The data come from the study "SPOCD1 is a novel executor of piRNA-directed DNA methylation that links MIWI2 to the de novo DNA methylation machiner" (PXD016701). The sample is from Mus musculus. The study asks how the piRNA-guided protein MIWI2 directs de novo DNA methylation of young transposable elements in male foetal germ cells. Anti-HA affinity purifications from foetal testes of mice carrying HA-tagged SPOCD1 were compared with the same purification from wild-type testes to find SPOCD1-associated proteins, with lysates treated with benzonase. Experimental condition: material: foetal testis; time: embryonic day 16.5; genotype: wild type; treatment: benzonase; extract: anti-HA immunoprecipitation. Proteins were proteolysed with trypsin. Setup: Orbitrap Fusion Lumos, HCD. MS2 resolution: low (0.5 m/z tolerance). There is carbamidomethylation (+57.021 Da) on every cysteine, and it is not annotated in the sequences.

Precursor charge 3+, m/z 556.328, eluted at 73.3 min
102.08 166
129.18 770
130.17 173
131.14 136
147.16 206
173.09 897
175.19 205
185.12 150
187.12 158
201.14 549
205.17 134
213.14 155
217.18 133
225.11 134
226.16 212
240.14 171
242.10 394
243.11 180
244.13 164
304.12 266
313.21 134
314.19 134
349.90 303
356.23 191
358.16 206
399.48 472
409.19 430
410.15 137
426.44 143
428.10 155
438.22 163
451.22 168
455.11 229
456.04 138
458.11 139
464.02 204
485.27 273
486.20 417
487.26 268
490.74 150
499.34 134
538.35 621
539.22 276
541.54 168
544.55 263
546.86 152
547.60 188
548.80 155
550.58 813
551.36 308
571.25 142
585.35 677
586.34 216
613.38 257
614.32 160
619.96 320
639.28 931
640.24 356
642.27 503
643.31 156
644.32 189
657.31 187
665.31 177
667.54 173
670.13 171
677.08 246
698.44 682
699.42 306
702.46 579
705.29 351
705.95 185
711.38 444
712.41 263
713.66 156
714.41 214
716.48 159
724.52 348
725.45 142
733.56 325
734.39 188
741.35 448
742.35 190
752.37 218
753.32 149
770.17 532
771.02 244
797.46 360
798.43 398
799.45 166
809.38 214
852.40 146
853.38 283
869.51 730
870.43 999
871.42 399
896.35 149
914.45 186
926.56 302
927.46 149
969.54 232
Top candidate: KEALEAVEVLVKNPK (confidence 0.99)
Backbone bonds with an ion: 14 of 14 | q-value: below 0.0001 | Protein match: Cytoskeleton-associated protein 5 (Ckap5, A2AGT5) | Neutral mass: 1665.962 Da | Order not shown by the fragments: none
What each peak is:
m/z 147.16: y_1
m/z 244.13: y_2
m/z 349.90: y_6++
m/z 358.16: y_3
m/z 399.48: y_7++
m/z 409.19: y_11+++
m/z 464.02: y_8++
m/z 485.27: b_9++
m/z 486.20: y_4
m/z 550.58: precursor-H2O+++
m/z 571.25: b_5
m/z 585.35: y_5
m/z 586.34: y_5 isotope
m/z 613.38: y_11++
m/z 642.27: b_6
m/z 643.31: b_6 isotope
m/z 670.13: y_12++
m/z 698.44: y_6
m/z 699.42: y_6 isotope
m/z 705.29: y_13++
m/z 741.35: b_7
m/z 742.35: b_7 isotope
m/z 770.17: y_14++
m/z 797.46: y_7
m/z 852.40: b_8-H2O
m/z 870.43: b_8
m/z 871.42: b_8 isotope
m/z 926.56: y_8
m/z 927.46: y_8 isotope
m/z 969.54: b_9